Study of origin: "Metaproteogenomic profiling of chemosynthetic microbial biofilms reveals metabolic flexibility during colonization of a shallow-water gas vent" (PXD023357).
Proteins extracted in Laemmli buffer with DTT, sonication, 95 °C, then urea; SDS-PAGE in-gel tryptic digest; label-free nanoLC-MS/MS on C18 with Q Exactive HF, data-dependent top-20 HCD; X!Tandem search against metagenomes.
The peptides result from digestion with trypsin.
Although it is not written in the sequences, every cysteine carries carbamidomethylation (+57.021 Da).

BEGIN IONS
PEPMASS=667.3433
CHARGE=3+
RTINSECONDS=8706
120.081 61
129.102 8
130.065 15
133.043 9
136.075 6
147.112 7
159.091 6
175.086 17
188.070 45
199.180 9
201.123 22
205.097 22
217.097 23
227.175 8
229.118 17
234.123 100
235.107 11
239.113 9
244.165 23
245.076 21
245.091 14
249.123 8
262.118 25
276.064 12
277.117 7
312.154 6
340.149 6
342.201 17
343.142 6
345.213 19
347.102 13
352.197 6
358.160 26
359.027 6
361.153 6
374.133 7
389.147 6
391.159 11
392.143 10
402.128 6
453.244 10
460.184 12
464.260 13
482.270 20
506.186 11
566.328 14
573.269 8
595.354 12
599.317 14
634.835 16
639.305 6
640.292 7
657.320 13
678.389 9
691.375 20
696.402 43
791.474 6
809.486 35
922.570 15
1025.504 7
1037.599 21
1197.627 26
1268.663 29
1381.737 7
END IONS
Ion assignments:
147.112,y1 +K
244.165,y2 +P
345.213,y3 +T
482.270,y4 +H
595.354,y5 +I
696.402,y6 +T
809.486,y7 +I
922.570,y8 +I
1037.599,y9 +D
1197.627,y10 +C
599.317,y10^2
1268.663,y11 +A
634.835,y11^2
1381.737,y12 +L
691.375,y12^2
262.118,b2 +NF
391.159,b3 +E
506.186,b4 +D
129.102,y1-18
464.260,y4-18
678.389,y6-18
791.474,y7-18
245.091,b2-17
374.133,b3-17
234.123,a2
199.180,internal IL-28
201.123,internal DI-28
227.175,internal IL
229.118,internal DI
239.113,internal HT
245.076,internal ED
249.123,internal FE-28
276.064,internal CD
277.117,internal FE
340.149,internal EDI-18
342.201,internal DIL
347.102,internal ACD
352.197,internal TIH
358.160,internal EDI
389.147,internal CDI
392.143,internal FED
453.244,internal TIHT
460.184,internal LACD
120.081,imm F
133.043,imm C(cam)
Proposed sequence: NFEDILACDIITIHTPK (confident)
PTMs: only the fixed ones; Molecular formula: C89H142N22O28S; Theoretical neutral mass: 1999.0085 Da; Cleavages seen: 15 of 16; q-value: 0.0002; Measured neutral mass: 1999.008 Da; Order not shown by the fragments: N1-F2